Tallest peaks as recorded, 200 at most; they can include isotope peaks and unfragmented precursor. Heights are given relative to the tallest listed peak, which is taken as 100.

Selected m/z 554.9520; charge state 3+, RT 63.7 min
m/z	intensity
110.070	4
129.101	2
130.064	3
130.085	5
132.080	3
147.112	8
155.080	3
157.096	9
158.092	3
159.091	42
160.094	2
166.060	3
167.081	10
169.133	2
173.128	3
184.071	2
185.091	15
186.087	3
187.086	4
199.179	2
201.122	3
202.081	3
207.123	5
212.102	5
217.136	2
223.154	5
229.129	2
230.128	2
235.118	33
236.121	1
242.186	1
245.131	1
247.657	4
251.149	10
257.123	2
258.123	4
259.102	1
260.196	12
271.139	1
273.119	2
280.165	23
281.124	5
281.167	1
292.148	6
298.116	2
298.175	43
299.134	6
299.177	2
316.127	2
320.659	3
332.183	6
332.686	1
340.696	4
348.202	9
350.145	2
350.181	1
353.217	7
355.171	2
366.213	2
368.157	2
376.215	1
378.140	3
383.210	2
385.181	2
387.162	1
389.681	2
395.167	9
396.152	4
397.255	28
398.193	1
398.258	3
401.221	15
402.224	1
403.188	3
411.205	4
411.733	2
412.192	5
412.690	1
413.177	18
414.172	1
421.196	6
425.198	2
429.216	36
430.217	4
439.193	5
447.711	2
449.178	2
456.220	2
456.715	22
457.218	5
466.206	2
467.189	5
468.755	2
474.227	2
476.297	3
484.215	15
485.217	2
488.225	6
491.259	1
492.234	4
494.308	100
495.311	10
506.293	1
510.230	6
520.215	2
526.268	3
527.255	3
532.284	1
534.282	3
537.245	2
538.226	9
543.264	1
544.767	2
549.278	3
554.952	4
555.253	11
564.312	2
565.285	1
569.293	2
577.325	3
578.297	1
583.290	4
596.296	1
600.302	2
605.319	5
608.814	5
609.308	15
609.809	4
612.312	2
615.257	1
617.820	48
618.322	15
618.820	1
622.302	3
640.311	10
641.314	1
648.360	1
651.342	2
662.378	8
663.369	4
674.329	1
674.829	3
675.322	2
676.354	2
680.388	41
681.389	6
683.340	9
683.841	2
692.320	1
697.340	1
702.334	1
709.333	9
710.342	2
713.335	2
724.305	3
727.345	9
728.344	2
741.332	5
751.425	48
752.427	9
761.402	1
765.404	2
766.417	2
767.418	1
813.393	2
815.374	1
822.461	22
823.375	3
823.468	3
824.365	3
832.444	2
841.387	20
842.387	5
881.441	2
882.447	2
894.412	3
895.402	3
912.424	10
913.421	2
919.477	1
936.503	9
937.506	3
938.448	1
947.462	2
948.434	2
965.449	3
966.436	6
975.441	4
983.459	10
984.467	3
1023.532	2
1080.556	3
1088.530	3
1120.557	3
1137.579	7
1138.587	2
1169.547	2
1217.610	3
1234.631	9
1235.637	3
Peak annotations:
- H immonium, 110.070
- y1-H2O, 129.101
- y1-NH3, 130.085
- y1, 147.112
- PG internal, 155.080
- a2, 157.096
- NA-CO internal, 158.092
- W immonium, 159.091
- W immonium isotope, 160.094
- b2-H2O, 167.081
- SL-CO internal, 173.128
- SN-H2O internal, 184.071
- b2, 185.091
- NA internal, 186.087
- SL internal, 201.122
- SN internal, 202.081
- PH-CO internal, 207.123
- PGG internal, 212.102
- LM-CO internal, 217.136
- HI-CO internal, 223.154
- AW-CO internal, 230.128
- PH internal, 235.118
- PH internal isotope, 236.121
- y2-H2O, 242.186
- LM internal, 245.131
- y4++, 247.657
- HI internal, 251.149
- NAA internal, 257.123
- AW internal, 258.123
- GSN internal, 259.102
- y2, 260.196
- SNA internal, 273.119
- b3-H2O, 280.165
- b3-H2O isotope, 281.167
- b3, 298.175
- PGGS internal, 299.134
- b3 isotope, 299.177
- GGSN internal, 316.127
- y5-NH3++, 332.183
- y5-NH3++ isotope, 332.686
- y5++, 340.696
- PHI internal, 348.202
- y6++, 376.215
- y3, 397.255
- y3 isotope, 398.258
- a4, 401.221
- a4 isotope, 402.224
- b4-H2O, 411.205
- y7++, 411.733
- PGGSN internal, 413.177
- WPH internal, 421.196
- b4, 429.216
- b4 isotope, 430.217
- y8++, 468.755
- y4-H2O, 476.297
- PGGSNA internal, 484.215
- PGGSNA internal isotope, 485.217
- AWPH internal, 492.234
- y4, 494.308
- y4 isotope, 495.311
- b5, 526.268
- WPHI internal, 534.282
- precursor-NH3+++, 549.278
- precursor+++, 554.952
- b6-H2O, 565.285
- y11++, 569.293
- b6, 583.290
- y12-H2O++, 608.814
- y12-NH3++, 609.308
- y12-NH3++ isotope, 609.809
- a7, 612.312
- y12++, 617.820
- y12++ isotope, 618.322
- y12++ 2nd isotope, 618.820
- b7-H2O, 622.302
- b7, 640.311
- b7 isotope, 641.314
- y13-H2O++, 674.329
- y13-NH3++, 674.829
- y5, 680.388
- y5 isotope, 681.389
- y13++, 683.340
- y13++ isotope, 683.841
- b14++, 702.334
- b8-H2O, 709.333
- b8-H2O isotope, 710.342
- b8, 727.345
- b8 isotope, 728.344
- y6, 751.425
- y6 isotope, 752.427
- a9, 813.393
- y7, 822.461
- b9-H2O, 823.375
- y7 isotope, 823.468
- b9-NH3, 824.365
- b9, 841.387
- b9 isotope, 842.387
- b10-H2O, 894.412
- b10-NH3, 895.402
- b10, 912.424
- b10 isotope, 913.421
- y8-NH3, 919.477
- y8, 936.503
- y8 isotope, 937.506
- b11-H2O, 965.449
- b11-NH3, 966.436
- b11, 983.459
- b11 isotope, 984.467
- y9, 1023.532
- y10, 1080.556
- y11-NH3, 1120.557
- y11, 1137.579
- y11 isotope, 1138.587
- b12, 1169.547
- y12-NH3, 1217.610
- y12, 1234.631
- y12 isotope, 1235.637
Peptide: PSLMPGGSNAAWPHIK
Estimated probability: 99%
Mods: none | Elemental formula: C75H115N21O20S | Precursor error: -0.4 ppm | Measured neutral mass: 1661.834 Da

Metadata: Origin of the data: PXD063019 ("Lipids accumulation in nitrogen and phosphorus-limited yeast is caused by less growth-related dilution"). The study covers Yarrowia lipolytica and Rhodotorula toruloides. Proteins were cut into peptides with trypsin. The peptide ions were fragmented by HCD.